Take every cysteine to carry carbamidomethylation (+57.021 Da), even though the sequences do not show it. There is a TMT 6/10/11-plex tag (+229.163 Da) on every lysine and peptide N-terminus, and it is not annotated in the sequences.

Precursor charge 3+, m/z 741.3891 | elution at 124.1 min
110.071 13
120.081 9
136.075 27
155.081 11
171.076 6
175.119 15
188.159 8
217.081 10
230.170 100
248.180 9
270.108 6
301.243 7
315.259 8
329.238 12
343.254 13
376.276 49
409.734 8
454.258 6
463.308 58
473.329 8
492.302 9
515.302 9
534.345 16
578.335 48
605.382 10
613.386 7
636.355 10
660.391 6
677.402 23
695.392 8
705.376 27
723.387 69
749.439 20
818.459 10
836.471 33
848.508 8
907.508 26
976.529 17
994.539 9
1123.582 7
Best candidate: VYSGSLASEASTYVN[Deamidated]SK
Estimated probability: 0.99
Precursor mass error: -2.9 ppm
Bonds covered: 12 of 16
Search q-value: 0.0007
Observed mass: 2221.145 Da
Order taken from the database: S3-G4, A10-Y13
Interpreted peaks: Imm-Y 136.075 | int. SE 217.081 | whole tag 230.170 | a_1 301.243 | b_1 329.238 | y_1 376.276 | y_2 463.308 | b_2 492.302 | y_3 578.335 | b_4 636.355 | y_4 677.402 | a_5 695.392 | b_5-H2O 705.376 | b_5 723.387 | b_6-H2O 818.459 | b_6 836.471 | b_7 907.508 | b_8-H2O 976.529 | b_8 994.539 | b_9 1123.582

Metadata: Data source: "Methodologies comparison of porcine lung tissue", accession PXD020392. The sample comes from Sus scrofa domesticus. Experimental condition: material: lung tissue; tmt mix: control and hydrogen sulfide inhalation lung samples; fraction: fraction 4. Protease for the digest: trypsin. Mass spectrometer: Orbitrap Fusion Lumos. Fragmentation method: HCD.